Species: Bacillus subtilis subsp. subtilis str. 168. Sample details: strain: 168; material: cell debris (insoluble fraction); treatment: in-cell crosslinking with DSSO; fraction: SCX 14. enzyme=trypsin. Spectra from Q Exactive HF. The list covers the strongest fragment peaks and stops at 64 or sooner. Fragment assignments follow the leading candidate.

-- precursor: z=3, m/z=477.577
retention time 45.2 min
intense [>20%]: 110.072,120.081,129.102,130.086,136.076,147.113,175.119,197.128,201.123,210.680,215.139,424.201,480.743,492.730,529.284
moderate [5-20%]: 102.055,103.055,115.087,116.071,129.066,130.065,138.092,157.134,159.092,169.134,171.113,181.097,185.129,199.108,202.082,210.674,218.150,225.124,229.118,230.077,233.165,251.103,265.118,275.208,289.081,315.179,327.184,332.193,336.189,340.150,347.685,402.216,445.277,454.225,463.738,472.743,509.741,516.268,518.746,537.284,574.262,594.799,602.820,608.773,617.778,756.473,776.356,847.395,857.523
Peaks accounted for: 147.113 -> y1 +K | 218.150 -> y2 +A | 776.356 -> y6 | 847.395 -> y7 +A | 424.201 -> y7++ | 480.743 -> y8++ +L | 537.284 -> y9++ +I | 594.799 -> y10++ +D | 129.102 -> y1-H2O | 130.086 -> y1-NH3 | 201.123 -> y2-NH3 | 225.124 -> b2-H2O | 340.150 -> b3-H2O | 102.055 -> a1 | 215.139 -> a2 | 110.072 -> Imm-H | 136.076 -> Imm-Y
Best match: EIDILAEEHYAK - 0.99
Monoisotopic mass: 1429.7089 Da
Intensity explained: 37%
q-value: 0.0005
Source protein: 4-hydroxy-3-methylbut-2-en-1-yl diphosphate synthase (flavodoxin) (ispG, P54482)
Precursor neutral mass: 1429.709 Da